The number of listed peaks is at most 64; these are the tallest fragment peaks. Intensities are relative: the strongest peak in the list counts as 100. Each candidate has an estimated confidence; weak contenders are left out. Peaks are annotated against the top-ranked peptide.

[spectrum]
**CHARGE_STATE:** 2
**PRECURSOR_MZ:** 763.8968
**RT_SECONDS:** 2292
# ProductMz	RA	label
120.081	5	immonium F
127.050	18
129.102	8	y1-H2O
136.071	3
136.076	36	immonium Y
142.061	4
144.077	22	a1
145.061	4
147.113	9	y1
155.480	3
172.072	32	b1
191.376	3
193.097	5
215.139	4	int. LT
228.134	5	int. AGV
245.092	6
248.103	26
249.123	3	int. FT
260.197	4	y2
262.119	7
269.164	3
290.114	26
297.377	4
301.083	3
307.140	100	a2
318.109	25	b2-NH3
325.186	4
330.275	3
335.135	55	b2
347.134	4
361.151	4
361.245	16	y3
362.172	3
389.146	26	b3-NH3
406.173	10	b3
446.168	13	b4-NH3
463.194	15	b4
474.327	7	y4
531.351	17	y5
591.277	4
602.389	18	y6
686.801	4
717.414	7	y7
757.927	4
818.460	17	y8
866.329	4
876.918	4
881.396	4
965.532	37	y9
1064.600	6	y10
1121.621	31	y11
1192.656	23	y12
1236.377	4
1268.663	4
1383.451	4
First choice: [Carbamidomethyl]-NYAGVFTDAGLTLK, 55% / none of these, 45%
Neutral mass: 1525.779 Da

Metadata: Sample origin: Homo sapiens. Sample conditions: strain: TC-71; material: extracellular vesicles from cell culture medium; health: Ewing sarcoma; medium: IMDM with 10% vesicle-depleted fetal bovine serum; time: 24 h conditioning; extract: RIPA lysate, tryptic digest. Protein cleavage by trypsin. Acquisition instrument: Q Exactive.